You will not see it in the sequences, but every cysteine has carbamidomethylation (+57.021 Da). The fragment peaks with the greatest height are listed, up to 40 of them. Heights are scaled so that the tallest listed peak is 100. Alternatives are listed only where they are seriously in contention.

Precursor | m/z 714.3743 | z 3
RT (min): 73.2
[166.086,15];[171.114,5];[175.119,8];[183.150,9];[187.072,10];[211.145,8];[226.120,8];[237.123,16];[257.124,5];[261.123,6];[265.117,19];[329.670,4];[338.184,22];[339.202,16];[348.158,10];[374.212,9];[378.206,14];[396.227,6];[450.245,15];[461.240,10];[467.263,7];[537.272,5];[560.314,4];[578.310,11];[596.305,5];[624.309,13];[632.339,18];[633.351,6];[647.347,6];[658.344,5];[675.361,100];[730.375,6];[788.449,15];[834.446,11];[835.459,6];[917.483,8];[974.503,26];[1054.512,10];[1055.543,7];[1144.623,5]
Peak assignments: y(1) at 175.119, y(4) at 450.245, y(5) at 578.310, y(6) at 675.361, y(6)²⁺ at 338.184, y(7) at 788.449, y(8) at 917.483, y(9) at 974.503, y(11) at 1144.623, b(3) at 348.158, b(4) at 461.240, b(5) at 624.309, b(7) at 834.446, b(9) at 1054.512, y(6)-NH3 at 658.344, y(6)-NH3²⁺ at 329.670, internal GL at 171.114, internal PL-CO at 183.150, internal GE at 187.072, internal PL at 211.145, internal PQ at 226.120, internal PY at 261.123, internal LPQ at 339.202, internal PYL at 374.212, internal LPQG at 396.227, internal PYLY at 537.272
Sequence: SPYLYPLYGLGELPQGFAR
Match confidence: very strong, 99%
Not ruled out: none close
PTMs: none
Calculated mass: 2140.0993 Da
Error: +0.8 ppm
Share of listed intensity explained: 73%
Bonds covered: 13 of 18
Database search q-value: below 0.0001
Precursor neutral mass: 2140.101 Da
Order not fixed by the main ion series: S1-Y3, P6-L7, G16-A18

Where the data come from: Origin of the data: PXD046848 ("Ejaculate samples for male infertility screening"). The sample is from Homo sapiens. Recorded for this sample: material: whole ejaculate; clinical group: healthy normozoospermic fertile. enzyme=trypsin. Instrument used: Q Exactive HF.